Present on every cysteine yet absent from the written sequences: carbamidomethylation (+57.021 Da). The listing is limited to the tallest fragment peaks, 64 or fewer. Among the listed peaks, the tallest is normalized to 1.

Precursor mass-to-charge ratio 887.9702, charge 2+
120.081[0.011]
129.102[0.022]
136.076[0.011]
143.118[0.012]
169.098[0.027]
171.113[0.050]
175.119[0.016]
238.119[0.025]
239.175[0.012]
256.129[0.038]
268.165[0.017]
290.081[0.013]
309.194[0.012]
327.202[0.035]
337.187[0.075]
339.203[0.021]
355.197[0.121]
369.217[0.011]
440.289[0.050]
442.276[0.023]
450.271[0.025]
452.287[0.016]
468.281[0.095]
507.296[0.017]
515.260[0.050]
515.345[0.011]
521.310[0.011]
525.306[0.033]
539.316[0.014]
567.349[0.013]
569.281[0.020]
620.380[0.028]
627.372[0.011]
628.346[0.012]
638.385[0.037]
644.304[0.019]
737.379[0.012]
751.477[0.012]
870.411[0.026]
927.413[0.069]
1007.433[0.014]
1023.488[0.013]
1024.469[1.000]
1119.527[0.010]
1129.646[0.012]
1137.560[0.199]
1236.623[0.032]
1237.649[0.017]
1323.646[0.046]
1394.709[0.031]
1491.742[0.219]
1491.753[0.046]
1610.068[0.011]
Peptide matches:
#1 VAIPASVLPGPEEPGGQ(deam)R - highly likely, 95%
PTMs: deamidation on Q17
Elemental formula: C78H127N21O26
Mass error: -0.2 ppm
Share of listed intensity explained: 81%
Protein: Nestin (NES, P48681)
Taxon: Homo sapiens
Stretches of unproven order: V1-A2, P11-E12, P14-Q17
Peak assignments:
175.119 y1+ +R
515.260 y5+
644.304 y6+ +E
870.411 y8+ +PE
927.413 y9+ +G
1024.469 y10+ +P
1137.560 y11+ +L
569.281 y11++
1236.623 y12+ +V
1323.646 y13+ +S
1394.709 y14+ +A
1491.742 y15+ +P
171.113 b2+ +VA
452.287 b5+ +IPA
539.316 b6+ +S
638.385 b7+ +V
751.477 b8+ +L
1007.433 y10-NH3+
1119.527 y11-H2O+
737.379 y15-H2O++
521.310 b6-H2O+
620.380 b7-H2O+
143.118 a2+
169.098 int(PA)
238.119 int(PAS-H2O)
256.129 int(PAS)
268.165 int(LPG)
355.197 int(PASV)
468.281 int(PASVL)

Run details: The sample comes from Homo sapiens. Recorded for this sample: material: laser-microdissected glomeruli (FFPE kidney biopsy). Digest: trypsin.